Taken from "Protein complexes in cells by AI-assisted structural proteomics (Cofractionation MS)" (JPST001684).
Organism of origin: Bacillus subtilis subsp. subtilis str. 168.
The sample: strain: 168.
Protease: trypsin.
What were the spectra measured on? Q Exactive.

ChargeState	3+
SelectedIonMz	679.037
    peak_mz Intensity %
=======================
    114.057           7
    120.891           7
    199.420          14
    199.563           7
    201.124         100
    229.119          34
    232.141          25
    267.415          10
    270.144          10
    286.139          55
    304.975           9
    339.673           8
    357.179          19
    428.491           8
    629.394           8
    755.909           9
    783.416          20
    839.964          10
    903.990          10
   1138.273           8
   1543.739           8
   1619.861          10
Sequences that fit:
- DLGALTVGVVTRPFTFEGR (high, 90%)
Molecular formula: C92H147N25O27
Theoretical neutral mass: 2034.0898 Da
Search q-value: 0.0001
Organism: Bacillus subtilis
Neutral mass: 2034.089 Da
Order not fixed by the main ion series: D1-L2, T6-E17, G18-R19
Fragment ions: 201.12 [a2]; 229.12 [b2]; 232.14 [y2]; 286.14 [b3]; 357.18 [b4]; 755.91 [b15-NH3^2]; 783.42 [y14^2]; 839.96 [y15^2]; 903.99 [y17^2]